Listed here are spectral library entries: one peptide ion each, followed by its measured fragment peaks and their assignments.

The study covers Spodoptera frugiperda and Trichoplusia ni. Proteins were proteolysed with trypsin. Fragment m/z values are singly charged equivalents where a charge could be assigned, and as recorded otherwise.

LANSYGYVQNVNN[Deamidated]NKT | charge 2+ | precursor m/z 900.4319
{129.102, 79.9},
{136.076, 100.0} = Imm-Y,
{157.061, 15.3},
{157.134, 61.6} = a2,
{174.087, 27.4} = int(NS-CO),
{184.072, 26.8} = int(NS-H2O),
{185.129, 93.3} = b2,
{186.088, 22.3} = int(AN),
{202.082, 57.2} = int(NS),
{214.119, 23.0} = int(NV),
{221.092, 17.8} = int(YG),
{223.108, 16.7},
{226.119, 29.6},
{228.134, 20.5} = int(VQ),
{230.077, 19.9} = int(NN[Deamidated]),
{243.110, 17.9} = int(QN),
{243.146, 25.2} = int(NK),
{248.160, 29.5} = y2,
{255.109, 28.8} = int(ANS-H2O),
{273.120, 23.4} = int(ANS),
{275.176, 17.1},
{299.171, 53.3} = b3,
{303.171, 31.2},
{308.124, 14.4} = int(SYG),
{323.136, 13.8},
{342.178, 29.1} = int(VQN),
{346.177, 28.0},
{347.135, 18.4} = int(NSY-H2O),
{362.204, 27.8} = y3,
{365.146, 27.9} = int(NSY),
{368.193, 42.6} = b4-H2O,
{384.155, 16.5} = int(YGY),
{386.205, 26.7} = b4,
{391.158, 22.8},
{405.139, 15.7},
{417.215, 31.3},
{418.164, 16.1},
{422.168, 17.3} = int(NSYG),
{443.190, 20.8} = int(NVNN[Deamidated]),
{455.186, 27.2},
{460.211, 16.0},
{477.232, 26.1} = y4,
{486.231, 19.1},
{504.243, 30.6},
{540.205, 13.5},
{557.227, 19.5},
{571.249, 14.2},
{574.249, 28.9} = y5-NH3,
{591.273, 88.2} = y5,
{644.304, 16.6},
{661.331, 18.3},
{690.344, 30.7} = y6,
{752.329, 16.6} = b7-NH3,
{804.384, 59.7} = y7,
{898.398, 17.9},
{902.443, 14.6},
{915.419, 55.7} = y8-NH3,
{932.443, 37.6} = y8,
{1014.491, 16.8} = y9-NH3,
{1031.512, 56.2} = y9,
{1194.573, 24.4} = y10,
{1234.578, 24.6} = y11-NH3,
{1251.597, 88.8} = y11,
{1414.663, 22.0} = y12
Est. probability: 90%
Runners-up: LANSYGYVQNVNNN[Deamidated]KT	10%

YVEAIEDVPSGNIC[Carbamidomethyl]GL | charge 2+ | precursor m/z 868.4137
{110.071, 22.5},
{120.081, 30.9},
{127.051, 12.6},
{129.102, 17.3},
{130.086, 9.1},
{132.102, 10.4} = y1,
{133.043, 41.7} = Imm-C(cam),
{136.076, 52.7} = Imm-Y,
{143.118, 9.4},
{147.113, 15.3},
{157.134, 9.1},
{175.119, 10.5},
{185.092, 16.2},
{185.129, 12.1},
{185.165, 68.4},
{189.123, 10.4} = y2,
{200.140, 9.1},
{201.087, 14.6},
{201.123, 40.6},
{213.160, 42.8},
{218.059, 35.6},
{228.134, 9.6},
{229.118, 25.7},
{235.144, 60.2} = a2,
{243.134, 9.1},
{253.094, 15.0},
{263.139, 61.4} = b2,
{274.122, 10.6},
{285.156, 14.2} = int(GNI),
{294.181, 28.4},
{300.156, 26.8} = int(VEA),
{314.173, 11.9} = int(EAI),
{328.118, 21.8},
{328.188, 96.5},
{331.142, 20.3} = y3-H2O,
{344.150, 10.4},
{349.154, 67.8} = y3,
{356.156, 79.5} = int(PSGN),
{358.161, 16.0} = int(IED),
{359.171, 19.8},
{366.177, 9.4},
{376.186, 9.8},
{392.182, 40.4} = b3,
{409.211, 15.2},
{441.243, 35.7},
{452.213, 20.4},
{463.219, 59.2} = b4,
{469.240, 72.1} = int(PSGNI),
{477.236, 13.2},
{576.302, 18.1} = b5,
{612.247, 10.9},
{629.270, 18.8} = int(PSGNIC[Carbamidomethyl]),
{686.291, 9.2},
{741.269, 9.8},
{800.364, 11.5} = y8-NH3,
{817.387, 100.0} = y8,
{820.377, 16.3} = b7,
{848.378, 28.0},
{919.441, 12.0} = b8,
{963.404, 17.4},
{966.422, 11.0},
{1034.439, 24.4},
{1149.469, 19.8},
{1296.542, 27.4}
Est. probability: 99%

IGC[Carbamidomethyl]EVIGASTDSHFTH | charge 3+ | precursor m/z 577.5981
{110.072, 55.5} = Imm-H,
{127.050, 14.3},
{129.066, 13.7} = y2 2+,
{129.102, 12.3},
{133.043, 71.1} = Imm-C(cam),
{136.076, 30.1},
{143.118, 16.9} = a2,
{156.077, 77.0} = y1,
{169.134, 12.8},
{171.077, 15.4},
{171.113, 50.7} = b2,
{175.119, 20.0},
{183.114, 14.8},
{183.149, 100.0},
{185.165, 36.5},
{190.065, 12.0},
{192.102, 12.7},
{199.072, 17.3},
{201.033, 18.0},
{201.123, 32.2},
{211.144, 31.5},
{218.059, 62.8},
{225.099, 11.6},
{229.118, 23.4},
{231.097, 15.1},
{237.123, 14.6},
{256.093, 33.7},
{257.123, 23.6} = y2,
{262.086, 22.9},
{272.172, 21.0},
{290.080, 59.1},
{325.187, 15.5},
{331.144, 24.8} = b3,
{347.102, 77.4} = int(GC[Carbamidomethyl]E),
{372.164, 12.2} = int(SHF),
{389.149, 38.1} = int(C[Carbamidomethyl]EV),
{404.193, 25.7} = y3,
{418.175, 12.6},
{446.170, 29.4} = int(GC[Carbamidomethyl]EV),
{460.186, 13.4} = b4,
{484.324, 15.8},
{541.252, 28.5} = y4,
{559.250, 16.4} = b5,
{562.295, 12.3},
{588.239, 12.1},
{628.281, 45.8} = y5,
{656.261, 17.7},
{675.270, 11.7},
{700.399, 37.0},
{743.310, 22.2} = y6,
{803.329, 21.6},
{829.447, 21.8},
{843.451, 14.3},
{889.472, 13.8},
{895.367, 16.7},
{904.375, 18.0},
{913.380, 13.6} = y8-H2O,
{931.390, 54.3} = y8,
{943.484, 89.1},
{1002.427, 21.6} = y9,
{1041.438, 20.3} = y10-H2O,
{1056.569, 34.6},
{1059.449, 83.4} = y10,
{1172.532, 30.9} = y11
Est. probability: 99%

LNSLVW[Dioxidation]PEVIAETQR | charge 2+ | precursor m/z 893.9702
{110.071, 13.3},
{120.081, 15.7},
{129.102, 13.5},
{130.086, 6.8},
{133.043, 6.3},
{136.076, 15.2},
{147.113, 10.9},
{171.113, 11.2},
{173.129, 5.7} = int(SL-CO),
{174.055, 7.1},
{175.119, 27.3} = y1,
{181.097, 6.5},
{183.113, 7.0} = int(SL-H2O),
{185.165, 9.2} = int(LV-CO),
{187.107, 7.3},
{199.107, 8.9} = int(PE-CO),
{200.139, 5.3} = a2,
{201.123, 14.7} = int(SL),
{202.082, 7.1} = int(NS),
{213.159, 8.6} = int(LV),
{227.102, 15.6} = int(PE),
{228.134, 23.6} = b2,
{241.063, 5.8},
{243.133, 6.7},
{258.090, 11.8},
{262.151, 6.3},
{284.197, 5.6} = int(VIA),
{288.202, 6.6},
{297.155, 29.5} = b3-H2O,
{300.191, 10.1} = int(SLV),
{315.166, 40.6} = b3,
{326.172, 6.9} = int(PEV),
{340.186, 10.6},
{343.160, 5.7},
{370.106, 6.5},
{383.230, 9.4},
{387.131, 53.3},
{397.212, 5.7},
{404.225, 9.2} = y3,
{410.242, 7.1} = b4-H2O,
{414.237, 7.5} = int(NSLV),
{472.222, 7.8},
{484.325, 8.4},
{500.213, 12.8},
{584.380, 9.5},
{604.303, 11.9} = y5,
{712.344, 5.6},
{717.388, 12.9} = y6,
{816.458, 11.6} = y7,
{861.427, 5.4},
{1010.610, 11.6},
{1037.486, 14.9},
{1042.551, 100.0} = y9,
{1101.498, 5.6},
{1108.526, 32.2},
{1119.522, 5.8},
{1221.608, 24.8},
{1243.595, 42.5} = y10-NH3,
{1260.619, 25.7} = y10,
{1285.604, 5.8},
{1333.699, 6.5},
{1359.689, 28.5} = y11,
{1559.803, 6.0} = y13,
{1785.907, 8.4}
Est. probability: 90%